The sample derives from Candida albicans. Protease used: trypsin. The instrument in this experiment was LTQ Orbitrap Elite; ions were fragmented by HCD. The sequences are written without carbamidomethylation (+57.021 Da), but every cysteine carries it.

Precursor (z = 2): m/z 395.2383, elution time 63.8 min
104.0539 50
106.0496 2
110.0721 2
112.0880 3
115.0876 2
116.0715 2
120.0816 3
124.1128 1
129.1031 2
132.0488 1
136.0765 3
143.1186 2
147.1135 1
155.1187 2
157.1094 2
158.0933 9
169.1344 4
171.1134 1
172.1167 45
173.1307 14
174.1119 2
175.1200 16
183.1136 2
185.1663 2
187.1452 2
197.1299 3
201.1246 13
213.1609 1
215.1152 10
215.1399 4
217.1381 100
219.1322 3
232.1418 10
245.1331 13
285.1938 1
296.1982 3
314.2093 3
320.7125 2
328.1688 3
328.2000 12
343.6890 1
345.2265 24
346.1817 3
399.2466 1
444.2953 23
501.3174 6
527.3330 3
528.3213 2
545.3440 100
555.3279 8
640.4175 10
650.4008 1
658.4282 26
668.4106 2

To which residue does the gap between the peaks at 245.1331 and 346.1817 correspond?
With a residue mass of 101.0477, threonine (T) matches the gap of 101.0486.

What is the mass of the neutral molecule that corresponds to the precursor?
788.462 Da, calculated as (m/z − 1.00728) × 2.

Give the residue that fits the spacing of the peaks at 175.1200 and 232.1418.
The gap equals 57.0218 and corresponds to glycine (G), which has a residue mass of 57.0215.

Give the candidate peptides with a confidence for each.
#1 MLTVLGR, confident, 99%

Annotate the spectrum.
104.0539 imm(M), 112.0880 imm(R-17), 143.1186 LG-28 internal, 157.1094 y1-18, 158.0933 y1-17, 171.1134 LG internal, 173.1307 TV-28 internal, 175.1200 y1, 183.1136 TV-18 internal, 185.1663 VL-28 internal, 187.1452 LT-28 internal, 197.1299 LT-18 internal, 201.1246 TV internal, 213.1609 VL internal, 215.1152 y2-17, 215.1399 LT internal, 217.1381 a2, 232.1418 y2, 245.1331 b2, 296.1982 LTV-18 internal, 314.2093 LTV internal, 320.7125 y6-18^2, 328.1688 b3-18, 328.2000 y3-17, 345.2265 y3, 346.1817 b3, 444.2953 y4, 527.3330 y5-18, 528.3213 y5-17, 545.3440 y5, 640.4175 y6-18, 658.4282 y6

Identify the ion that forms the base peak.
The ion y5 accounts for m/z 545.3440: the last 5 residues (TVLGR), charge 1+.

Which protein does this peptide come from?
Cytochrome b-c1 complex subunit 9, mitochondrial (QCR9, A0A1D8PLP3), residues 1 to 7.